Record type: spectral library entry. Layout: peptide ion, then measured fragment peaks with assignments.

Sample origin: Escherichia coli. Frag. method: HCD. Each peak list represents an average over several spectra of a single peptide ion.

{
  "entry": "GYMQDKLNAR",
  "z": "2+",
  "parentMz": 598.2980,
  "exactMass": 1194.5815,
  "masses": [101.072, 104.053, 110.072, 121.040, 129.102, 130.086, 133.043, 136.076, 147.113, 166.061, 175.120, 181.096, 193.097, 209.104, 221.092, 246.182, 279.098, 292.132, 297.134, 303.334, 325.129, 329.123, 362.163, 366.687, 374.165, 400.162, 409.244, 442.173, 443.725, 462.184, 463.519, 476.272, 478.204, 488.257, 523.741, 533.219, 537.217, 581.287, 589.297, 589.801, 590.278, 593.594, 595.312, 601.376, 641.261, 685.767, 692.777, 694.775, 699.315, 716.412, 732.367, 734.835, 740.340, 751.320, 762.307, 789.384, 790.421, 844.470, 886.441, 910.407, 951.422, 1046.476, 1076.557, 1161.506],
  "heights": [124, 154, 809, 233, 1000, 774, 113, 967, 882, 337, 343, 123, 203, 284, 105, 181, 94, 99, 626, 102, 321, 204, 101, 121, 191, 152, 116, 104, 147, 106, 103, 121, 108, 123, 162, 149, 147, 145, 128, 230, 196, 182, 200, 103, 95, 213, 120, 320, 185, 119, 143, 124, 95, 141, 109, 148, 98, 126, 348, 112, 135, 102, 156, 125],
  "label": ["Imm-Q", "Imm-M", "", "", "", "", "", "Imm-Y", "", "", "y1", "", "a2", "", "b2", "", "", "", "", "", "", "", "b6++", "", "", "", "", "", "", "b4-H2O", "", "", "", "y8++", "", "", "", "", "precursor-H2O++", "precursor-NH3++", "", "", "", "y5", "", "", "", "", "", "y6", "", "", "", "", "", "", "", "y7", "", "", "", "", "", ""]
}
Confidence in the match: almost certain, 99%